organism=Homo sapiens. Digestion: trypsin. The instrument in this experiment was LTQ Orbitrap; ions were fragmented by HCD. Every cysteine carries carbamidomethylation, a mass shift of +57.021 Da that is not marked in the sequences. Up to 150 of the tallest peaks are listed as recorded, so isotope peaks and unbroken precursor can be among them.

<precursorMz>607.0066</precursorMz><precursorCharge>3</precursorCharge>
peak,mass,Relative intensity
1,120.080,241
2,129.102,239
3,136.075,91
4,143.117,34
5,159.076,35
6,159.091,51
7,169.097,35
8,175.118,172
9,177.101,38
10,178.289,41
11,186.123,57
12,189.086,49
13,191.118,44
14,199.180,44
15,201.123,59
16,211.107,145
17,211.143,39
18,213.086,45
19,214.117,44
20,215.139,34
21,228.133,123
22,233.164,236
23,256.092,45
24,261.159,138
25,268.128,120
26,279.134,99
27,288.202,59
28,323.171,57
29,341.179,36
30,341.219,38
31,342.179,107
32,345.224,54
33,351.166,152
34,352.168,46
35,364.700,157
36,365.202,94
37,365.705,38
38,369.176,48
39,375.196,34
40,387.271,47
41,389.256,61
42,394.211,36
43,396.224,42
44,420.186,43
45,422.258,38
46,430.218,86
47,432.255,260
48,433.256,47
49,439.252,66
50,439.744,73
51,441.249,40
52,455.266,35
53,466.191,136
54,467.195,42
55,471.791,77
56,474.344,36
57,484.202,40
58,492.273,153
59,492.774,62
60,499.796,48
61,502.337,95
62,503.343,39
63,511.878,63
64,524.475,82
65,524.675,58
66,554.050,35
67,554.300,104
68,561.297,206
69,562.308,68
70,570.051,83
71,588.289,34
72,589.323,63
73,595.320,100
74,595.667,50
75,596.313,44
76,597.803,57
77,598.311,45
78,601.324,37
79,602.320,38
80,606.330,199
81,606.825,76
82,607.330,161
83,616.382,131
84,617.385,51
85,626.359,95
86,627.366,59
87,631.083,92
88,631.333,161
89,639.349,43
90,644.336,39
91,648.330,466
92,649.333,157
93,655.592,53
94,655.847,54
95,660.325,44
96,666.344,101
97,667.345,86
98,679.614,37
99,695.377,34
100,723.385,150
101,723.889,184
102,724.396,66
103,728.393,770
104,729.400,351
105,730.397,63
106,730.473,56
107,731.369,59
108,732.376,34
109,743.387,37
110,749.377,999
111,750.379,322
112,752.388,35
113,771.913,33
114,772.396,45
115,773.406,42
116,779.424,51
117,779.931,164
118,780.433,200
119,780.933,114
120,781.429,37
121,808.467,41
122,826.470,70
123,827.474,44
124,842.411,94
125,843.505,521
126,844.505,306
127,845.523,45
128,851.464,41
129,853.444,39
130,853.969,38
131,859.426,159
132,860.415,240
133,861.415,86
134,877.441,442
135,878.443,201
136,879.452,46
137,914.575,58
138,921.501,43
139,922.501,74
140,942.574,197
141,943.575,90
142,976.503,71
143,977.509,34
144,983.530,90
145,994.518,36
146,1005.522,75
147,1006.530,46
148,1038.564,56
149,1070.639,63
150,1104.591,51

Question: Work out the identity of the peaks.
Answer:
175.118  y1
288.202  y2
345.224  y3
432.255  y4
561.297  y5
648.330  y6
749.377  y7
375.196  y7++
877.441  y8
976.503  y9
602.320  y11++
389.256  b3
502.337  b4
616.382  b6
843.505  b8
422.258  b8++
942.574  b9
471.791  b9++
1070.639  b10
731.369  y7-H2O
859.426  y8-H2O
860.415  y8-NH3
430.218  y8-H2O++
186.123  b3-H2O++
474.344  a4
914.575  a9
601.324  parent-NH3+++
189.086  int TS
214.117  int NV
228.133  int LN
233.164  int LF-CO
261.159  int LF
341.219  int IGGL
342.179  int NVQ
120.080  imm(F)
433.256  y4 isotope
503.343  b4 isotope
617.385  b6 isotope
649.333  y6 isotope
732.376  y7-H2O isotope
750.379  y7 isotope
844.505  b8 isotope
861.415  y8-NH3 isotope
878.443  y8 isotope
879.452  y8 2nd isotope
943.575  b9 isotope
977.509  y9 isotope

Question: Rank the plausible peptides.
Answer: KLFIGGLNVQTSESGLR
ID confidence: secure, 99%